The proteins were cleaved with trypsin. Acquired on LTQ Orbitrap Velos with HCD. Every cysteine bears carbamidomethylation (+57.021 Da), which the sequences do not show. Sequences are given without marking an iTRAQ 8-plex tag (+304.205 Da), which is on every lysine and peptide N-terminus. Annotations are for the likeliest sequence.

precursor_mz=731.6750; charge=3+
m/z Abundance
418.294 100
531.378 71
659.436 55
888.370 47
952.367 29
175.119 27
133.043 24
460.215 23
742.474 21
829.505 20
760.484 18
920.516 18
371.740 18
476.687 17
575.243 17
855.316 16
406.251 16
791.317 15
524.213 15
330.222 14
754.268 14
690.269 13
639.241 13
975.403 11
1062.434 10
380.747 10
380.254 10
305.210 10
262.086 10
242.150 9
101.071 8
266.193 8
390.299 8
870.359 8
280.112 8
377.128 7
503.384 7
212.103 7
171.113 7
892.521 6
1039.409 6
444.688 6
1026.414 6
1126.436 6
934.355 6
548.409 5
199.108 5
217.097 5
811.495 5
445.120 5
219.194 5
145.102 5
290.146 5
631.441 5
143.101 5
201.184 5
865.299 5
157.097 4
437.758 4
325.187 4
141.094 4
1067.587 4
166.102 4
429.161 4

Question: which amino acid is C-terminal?
R, arginine.

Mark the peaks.
175.119 is y1 +R, 290.146 is y2 +D, 524.213 is y4 +SM[+15.9949], 639.241 is y5 +D, 754.268 is y6 +D, 855.316 is y7 +T, 952.367 is y8 +P, 476.687 is y8²⁺, 1039.409 is y9 +S, 1126.436 is y10 +S, 888.370 is y15²⁺, 418.294 is b1 +L, 531.378 is b2 +L, 659.436 is b3 +Q, 760.484 is b4 +T, 920.516 is b5 +C, 1067.587 is b6 +F, 460.215 is y4-CH4SO, 575.243 is y5-CH4SO, 690.269 is y6-CH4SO, 791.317 is y7-CH4SO, 934.355 is y8-H2O, 444.688 is y8-CH4SO²⁺, 975.403 is y9-CH4SO, 1062.434 is y10-CH4SO, 742.474 is b4-H2O, 390.299 is a1, 503.384 is a2, 631.441 is a3, 892.521 is a5, 171.113 is int. PT-CO, 199.108 is int. PT, 242.150 is int. LQ, 262.086 is int. TC, 429.161 is int. PTDD, 101.071 is Q immonium, 133.043 is C(cam) immonium, 305.210 is whole tag

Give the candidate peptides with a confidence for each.
LLQTCFSSPTDDSM[+15.9949]DR [99%]

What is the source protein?
Hsp70-binding protein 1 (Hspbp1, Q6IMX7, Rattus norvegicus), residues 342 to 357.